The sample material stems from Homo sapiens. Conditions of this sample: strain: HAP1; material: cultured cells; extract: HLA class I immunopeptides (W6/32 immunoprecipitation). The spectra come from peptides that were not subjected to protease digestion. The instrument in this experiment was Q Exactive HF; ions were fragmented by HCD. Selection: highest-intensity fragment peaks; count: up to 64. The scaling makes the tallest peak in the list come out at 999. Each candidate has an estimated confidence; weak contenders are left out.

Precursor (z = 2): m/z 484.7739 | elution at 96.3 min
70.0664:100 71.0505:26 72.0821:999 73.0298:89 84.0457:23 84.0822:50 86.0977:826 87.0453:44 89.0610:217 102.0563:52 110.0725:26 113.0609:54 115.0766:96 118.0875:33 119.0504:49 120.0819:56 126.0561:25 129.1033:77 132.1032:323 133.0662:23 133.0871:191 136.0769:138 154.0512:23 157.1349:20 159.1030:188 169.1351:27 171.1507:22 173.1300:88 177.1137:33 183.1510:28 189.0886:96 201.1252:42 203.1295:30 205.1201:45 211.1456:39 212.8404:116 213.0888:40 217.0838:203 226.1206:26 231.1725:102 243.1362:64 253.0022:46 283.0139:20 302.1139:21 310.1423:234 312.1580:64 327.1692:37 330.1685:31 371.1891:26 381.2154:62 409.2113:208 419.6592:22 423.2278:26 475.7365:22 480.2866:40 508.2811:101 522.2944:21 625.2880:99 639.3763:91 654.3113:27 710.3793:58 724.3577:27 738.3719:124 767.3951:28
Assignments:
132.1032: y1 +L
231.1725: y2 +V
639.3763: y6
217.0838: b2 +SE
330.1685: b3 +I
738.3719: b7
312.1580: b3-H2O
409.2113: b4-H2O
189.0886: a2
710.3793: a7
183.1510: int IP-CO
211.1456: int IP
213.0888: int PD
243.1362: int EI
310.1423: int PPD
423.2278: int IPPD
508.2811: int PPDVV
70.0664: imm P
72.0821: imm V
84.0457: imm E-H2O
86.0977: imm L/I
102.0563: imm E
First choice: SEIPPDVVL, near certain
PTMs: none | Molecular formula: C44H73N9O15 | Bonds covered: 4 of 8 | Protein: Endoplasmic reticulum metallopeptidase 1 (ERMP1, Q7Z2K6) | Protein positions: 615-623 | Organism: Homo sapiens | Observed mass: 967.533 Da